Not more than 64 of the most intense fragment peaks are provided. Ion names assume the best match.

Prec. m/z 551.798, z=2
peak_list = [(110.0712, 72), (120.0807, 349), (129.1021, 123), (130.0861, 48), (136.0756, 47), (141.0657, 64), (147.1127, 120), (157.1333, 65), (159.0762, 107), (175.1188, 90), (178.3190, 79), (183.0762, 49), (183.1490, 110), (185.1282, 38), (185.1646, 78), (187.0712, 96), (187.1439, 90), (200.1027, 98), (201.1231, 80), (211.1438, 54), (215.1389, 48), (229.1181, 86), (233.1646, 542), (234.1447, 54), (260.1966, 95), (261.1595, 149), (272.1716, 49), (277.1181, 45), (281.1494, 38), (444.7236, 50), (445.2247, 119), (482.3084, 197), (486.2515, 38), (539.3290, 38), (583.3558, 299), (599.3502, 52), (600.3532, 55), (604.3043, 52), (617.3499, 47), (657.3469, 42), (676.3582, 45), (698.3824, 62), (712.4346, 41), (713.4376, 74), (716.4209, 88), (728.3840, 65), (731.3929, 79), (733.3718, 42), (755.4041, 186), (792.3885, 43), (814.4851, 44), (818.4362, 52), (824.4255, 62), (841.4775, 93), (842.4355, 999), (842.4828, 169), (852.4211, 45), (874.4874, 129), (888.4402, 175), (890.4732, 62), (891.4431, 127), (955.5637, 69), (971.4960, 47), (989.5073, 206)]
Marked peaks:
175.1188	y1+
272.1716	y2+
482.3084	y4+
583.3558	y5+
698.3824	y6+
755.4041	y7+
842.4355	y8+
989.5073	y9+
261.1595	b2+
824.4255	y8-H2O+
971.4960	y9-H2O+
486.2515	y9-H2O++
233.1646	a2+
183.1490	internal PL-CO
211.1438	internal PL
120.0807	imm(F)
Sequence: LFSGDTPLPR 99%
PTMs: none | Cleavages seen: 8 of 9 | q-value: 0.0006 | Order not shown by the fragments: P7-L8

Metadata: The sample: organism: Homo sapiens; method: Orbitrap Fusion Lumos, trypsin digest, EThcD. The digestion used trypsin. How were the ions fragmented? By HCD.